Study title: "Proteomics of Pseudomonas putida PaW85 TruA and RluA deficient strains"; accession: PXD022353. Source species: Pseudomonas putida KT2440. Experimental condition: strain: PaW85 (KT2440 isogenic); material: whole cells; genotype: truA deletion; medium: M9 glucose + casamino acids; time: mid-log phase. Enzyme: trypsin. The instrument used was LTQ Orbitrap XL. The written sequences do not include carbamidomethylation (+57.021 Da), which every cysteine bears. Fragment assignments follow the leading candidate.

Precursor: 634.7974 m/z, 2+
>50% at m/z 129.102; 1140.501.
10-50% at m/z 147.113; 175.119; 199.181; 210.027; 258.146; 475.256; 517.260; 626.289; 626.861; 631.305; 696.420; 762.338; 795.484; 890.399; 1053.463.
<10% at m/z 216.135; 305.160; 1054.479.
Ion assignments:
m/z 175.119: y1 +R
m/z 517.260: y4 +PMN
m/z 631.305: y5 +N
m/z 762.338: y6 +M
m/z 890.399: y7 +Q
m/z 1053.463: y8 +Y
m/z 1140.501: y9 +S
m/z 216.135: b2 +KS
m/z 626.289: precursor-NH3²⁺
Sequences that fit: {"KSYQMNPMNR": 0.99}
Elemental formula: C52H85N17O16S2
Precursor mass error: +0.1 ppm
Intensity explained: 52%
Bonds covered: 7 of 9
Order not shown by the fragments: P7-N9